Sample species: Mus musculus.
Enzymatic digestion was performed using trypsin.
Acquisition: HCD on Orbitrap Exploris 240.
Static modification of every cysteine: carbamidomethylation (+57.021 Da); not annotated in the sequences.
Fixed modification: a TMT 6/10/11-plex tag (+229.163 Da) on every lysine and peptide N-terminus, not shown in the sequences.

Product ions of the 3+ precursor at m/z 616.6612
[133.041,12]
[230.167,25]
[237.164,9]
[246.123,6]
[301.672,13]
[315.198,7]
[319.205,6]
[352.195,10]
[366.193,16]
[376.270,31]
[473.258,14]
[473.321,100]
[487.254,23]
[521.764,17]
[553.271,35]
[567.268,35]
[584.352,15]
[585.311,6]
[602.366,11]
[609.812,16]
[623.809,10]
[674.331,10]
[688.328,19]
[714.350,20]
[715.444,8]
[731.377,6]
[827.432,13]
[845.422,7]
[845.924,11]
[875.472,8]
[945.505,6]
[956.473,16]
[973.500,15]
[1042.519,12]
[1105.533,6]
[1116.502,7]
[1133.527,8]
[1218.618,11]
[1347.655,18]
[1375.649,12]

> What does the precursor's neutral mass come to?
Neutral mass: 1846.962 Da; formula: (m/z − 1.00728) × 3.

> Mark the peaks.
| m/z | ion |
|---|---|
| 473.32 | y2 |
| 567.27 | b7++ |
| 376.27 | y1 |
| 230.17 | cleaved tag |
| 487.25 | b6++ |
| 714.35 | b4-NH3 |
| 688.33 | b9++ |
| 1347.66 | a9 |
| 366.19 | b4++ |
| 956.47 | b6-NH3 |
| 584.35 | y3-H2O |
| 973.50 | b6 |
| 827.43 | b5-NH3 |
| 301.67 | b3++ |
| 133.04 | C(cam) immonium |
| 1375.65 | b9 |
| 602.37 | y3 |
| 623.81 | b8++ |
| 237.16 | y2++ |
| 715.44 | y4 |
| 875.47 | y5 |
| 1133.53 | b7 |
| 1116.50 | b7-NH3 |
| 585.31 | b3-NH3 |
| 1105.53 | a7 |
| 945.51 | a6 |
| 731.38 | b4 |

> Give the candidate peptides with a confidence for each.
TRDELECLEPK
Chance of being right: 0.99
Could also be: none

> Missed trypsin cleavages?
It contains 1, located after R2.

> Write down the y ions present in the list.
y1, y2, y3, y4 and y5.

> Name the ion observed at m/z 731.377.
The peak at m/z 731.377 comes from b4, that is, the first 4 residues (TRDE), charge 1+.

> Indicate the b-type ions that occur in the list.
b3, b4, b6, b7, b8 and b9.